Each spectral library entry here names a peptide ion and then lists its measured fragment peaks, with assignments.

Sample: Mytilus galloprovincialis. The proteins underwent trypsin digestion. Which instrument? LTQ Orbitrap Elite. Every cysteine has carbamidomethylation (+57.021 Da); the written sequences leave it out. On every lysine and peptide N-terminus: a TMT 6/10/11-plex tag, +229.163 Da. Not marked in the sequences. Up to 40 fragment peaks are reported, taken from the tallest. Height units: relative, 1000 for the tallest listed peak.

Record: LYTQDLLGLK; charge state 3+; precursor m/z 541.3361
111.831 ... 131
177.374 ... 144
230.170 ... 273 <cleaved tag>
234.258 ... 126
251.247 ... 216
255.260 ... 196
257.254 ... 343
259.274 ... 145
261.928 ... 133
331.987 ... 161
340.154 ... 162
343.253 ... 263 <b1>
376.275 ... 247 <y1>
498.844 ... 126
506.314 ... 223 <b2>
513.880 ... 127
546.380 ... 690 <y3>
571.133 ... 131
604.729 ... 132
609.332 ... 130
659.468 ... 150 <y4>
660.695 ... 152
711.273 ... 160
735.426 ... 139 <b4>
761.323 ... 149
850.451 ... 1000 <b5>
871.079 ... 177
874.477 ... 226
1068.305 ... 178
1136.948 ... 227
1215.825 ... 179
1239.850 ... 205
1273.723 ... 173
1283.300 ... 261
1385.227 ... 242
1453.541 ... 221
1461.227 ... 204
1547.912 ... 207
1557.758 ... 219
1638.295 ... 208
Probability correct: 0.99

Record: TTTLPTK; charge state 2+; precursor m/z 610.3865
110.071 ... 25
173.149 ... 25
188.159 ... 48
230.170 ... 443 <cleaved tag>
253.241 ... 630
257.255 ... 1000
259.274 ... 607
303.222 ... 47 <a1>
331.218 ... 90 <b1>
349.304 ... 32
351.311 ... 28
376.275 ... 140 <y1>
388.239 ... 26
404.271 ... 31 <a2>
417.252 ... 27
419.258 ... 22
432.266 ... 62 <b2>
442.321 ... 24
477.323 ... 38 <y2>
489.287 ... 72
505.316 ... 49 <a3>
515.300 ... 37 <b3-H2O>
533.313 ... 253 <b3>
574.375 ... 611 <y3>
602.370 ... 38
618.403 ... 98 <a4>
628.386 ... 30 <b4-H2O>
646.396 ... 238 <b4>
687.460 ... 80 <y4>
788.505 ... 37 <y5>
862.505 ... 22
889.555 ... 88 <y6>
990.600 ... 55
1044.622 ... 32
1045.615 ... 65
1061.637 ... 63
1062.641 ... 419
1064.644 ... 111
1138.168 ... 21
1186.475 ... 23
Probability correct: 0.98